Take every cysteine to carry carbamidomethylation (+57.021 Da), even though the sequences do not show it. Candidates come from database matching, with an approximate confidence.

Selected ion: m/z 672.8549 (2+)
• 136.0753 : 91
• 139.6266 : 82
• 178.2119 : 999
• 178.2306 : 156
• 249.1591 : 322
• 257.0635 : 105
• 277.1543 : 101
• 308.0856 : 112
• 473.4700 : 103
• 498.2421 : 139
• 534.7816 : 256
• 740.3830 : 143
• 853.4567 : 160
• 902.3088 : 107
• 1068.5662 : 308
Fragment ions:
249.1591	a(2)+
1068.5662	y(8)+
534.7816	y(8)++
853.4567	y(6)+
740.3830	y(5)+
498.2421	y(4)+
277.1543	b(2)+
136.0753	immonium Y
ID: YLSQLK(gg)DAHR, probability 0.90
PTMs: a diglycine remnant of ubiquitin on K6; Molecular formula: C58H93N19O18; Mass error: +0.5 ppm; Explained intensity: 48%; Bonds covered: 4 of 9; Measured neutral mass: 1343.695 Da; Order not fixed by the main ion series: Y1-L2, S3-Q4, D7-R10

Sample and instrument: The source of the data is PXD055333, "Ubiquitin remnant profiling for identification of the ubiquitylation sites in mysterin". Biological source: Homo sapiens. Conditions of this sample: strain: HEK293T; material: cells; genotype: mysterin RZ finger mutant (H4509A) overexpression; extract: K-ε-GG ubiquitin remnant peptide enrichment. The digestion used trypsin. Instrument: Orbitrap Fusion Lumos; fragmentation: HCD.